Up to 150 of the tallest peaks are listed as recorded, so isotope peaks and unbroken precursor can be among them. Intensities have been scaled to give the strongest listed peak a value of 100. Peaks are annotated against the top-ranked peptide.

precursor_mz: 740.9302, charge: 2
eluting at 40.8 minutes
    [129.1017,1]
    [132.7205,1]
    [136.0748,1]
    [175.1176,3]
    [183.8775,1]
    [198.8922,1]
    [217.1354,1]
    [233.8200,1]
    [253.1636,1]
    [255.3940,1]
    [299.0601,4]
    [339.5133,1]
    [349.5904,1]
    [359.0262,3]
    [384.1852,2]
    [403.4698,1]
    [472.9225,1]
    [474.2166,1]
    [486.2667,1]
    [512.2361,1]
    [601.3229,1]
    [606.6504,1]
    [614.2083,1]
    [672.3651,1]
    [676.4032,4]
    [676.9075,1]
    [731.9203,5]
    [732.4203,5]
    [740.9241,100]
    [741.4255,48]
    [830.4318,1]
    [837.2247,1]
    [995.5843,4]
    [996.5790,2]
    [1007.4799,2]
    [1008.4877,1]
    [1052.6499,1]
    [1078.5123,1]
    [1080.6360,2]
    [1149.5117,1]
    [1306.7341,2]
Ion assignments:
  175.1176 y1
  384.1852 y3-17
  486.2667 b4
  601.3229 y5
  672.3651 y6
  676.4032 y12^2
  676.9075 y12^2 iso1
  731.9203 precursor-18^2
  732.4203 precursor-18^2 iso1
  740.9241 precursor^2
  741.4255 precursor^2 iso1
  995.5843 y9
  996.5790 y9 iso1
  1080.6360 b10
  1306.7341 b12
Leading candidate: ESLRPLLASLPER
How sure: 0.99
Alternative assignments: none
Theoretical neutral mass: 1479.8409 Da
Mass error: +3.3 ppm
From protein: RNA polymerase sigma-F factor (MSMEG_1804, A0QTD8)
Residues: 193-205
Precursor neutral mass: 1479.846 Da

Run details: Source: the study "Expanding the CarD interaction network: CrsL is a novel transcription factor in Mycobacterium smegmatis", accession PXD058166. Species: Mycolicibacterium smegmatis. The digestion used trypsin. Note that the data were acquired on Orbitrap Fusion Lumos with HCD fragmentation.